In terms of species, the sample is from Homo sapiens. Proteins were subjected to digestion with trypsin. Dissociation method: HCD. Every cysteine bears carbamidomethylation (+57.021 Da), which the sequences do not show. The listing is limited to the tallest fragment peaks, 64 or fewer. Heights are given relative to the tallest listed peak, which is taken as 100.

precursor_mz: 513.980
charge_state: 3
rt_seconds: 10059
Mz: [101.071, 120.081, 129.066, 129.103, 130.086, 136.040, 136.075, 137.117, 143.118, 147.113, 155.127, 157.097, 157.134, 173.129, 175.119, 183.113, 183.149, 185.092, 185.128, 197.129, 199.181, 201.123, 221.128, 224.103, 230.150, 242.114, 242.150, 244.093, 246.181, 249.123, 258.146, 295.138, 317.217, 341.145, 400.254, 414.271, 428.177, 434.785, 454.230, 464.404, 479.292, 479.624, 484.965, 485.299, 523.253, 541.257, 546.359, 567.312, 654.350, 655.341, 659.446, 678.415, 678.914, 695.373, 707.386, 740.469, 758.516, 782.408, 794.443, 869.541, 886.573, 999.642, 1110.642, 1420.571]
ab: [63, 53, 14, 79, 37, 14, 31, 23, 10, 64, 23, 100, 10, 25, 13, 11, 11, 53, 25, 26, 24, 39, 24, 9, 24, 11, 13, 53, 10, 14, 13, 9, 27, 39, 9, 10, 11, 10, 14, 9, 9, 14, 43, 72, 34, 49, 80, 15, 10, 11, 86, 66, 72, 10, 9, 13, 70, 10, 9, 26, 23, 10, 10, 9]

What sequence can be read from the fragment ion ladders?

The precursor ion at m/z 513.980 carries charge 3+, so its neutral mass is 1538.918 Da.

y ions, from the C-terminus, starting at water plus a proton (19.018):
y1 147.113: +128.095 = K
y2 246.181: +99.068 = V
y3 317.217: +71.036 = A
y5 546.359: +229.142 = a gap that may be K + T (this step gives no order)
y6 659.446: +113.087 = L/I
y7 758.516: +99.070 = V
y8 886.573: +128.057 = Q
y9 999.642: +113.069 = L/I
Beyond the last y ion, up to the whole peptide (MH+): 540.28 = unidentified residues

The b-ion series, read from the N-terminus, with a start of 1.007 (one proton):
b2 185.092: +184.085 = a gap that may be P + S (this step gives no order)
b3 242.114: +57.022 = G
b? 428.177: +186.063 = a gap that may be W, or A + D, or E + G (this step gives no order)
b? 541.257: +113.080 = L/I
b? 654.350: +113.093 = L/I
b? 782.408: +128.058 = Q

That gives {184.085}G{186.063}LLQVL{229.142}AVK; these steps do not settle the rest. Read L as L or I.

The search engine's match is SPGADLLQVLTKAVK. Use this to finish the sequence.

184.085 = SP (calculated 184.085)
186.063 = AD (calculated 186.064)
229.142 = TK (calculated 229.143)
Its calculated mass is 1538.903 Da, and the precursor gives 1538.918.

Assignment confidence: 90%
Ions assigned: {"a_2": 157.097, "y_6": 659.446, "y_5": 546.359, "y_1-18": 129.103, "y_13^2 isotope": 678.914, "y_14^3 isotope": 485.299, "y_7": 758.516, "y_13^2": 678.415, "y_1": 147.113, "Q immonium": 101.071, "int GAD": 244.093, "b_2": 185.092, "b_6": 541.257, "y_14^3": 484.965, "int PGAD": 341.145, "y_1-17": 130.086, "b_6-18": 523.253, "y_3": 317.217, "y_8-17": 869.541, "int TK": 230.150, "y_8": 886.573, "int PGADLL": 567.312, "int PGADL": 454.230, "int GA": 129.066, "int LQ": 242.150, "b_3": 242.114, "b_5": 428.177, "int LTKA": 414.271, "b_8": 782.408, "y_2": 246.181, "b_7": 654.350, "y_8-18^2": 434.785, "y_9": 999.642, "int TKAV": 400.254, "b_3-18": 224.103, "b_4-18": 295.138}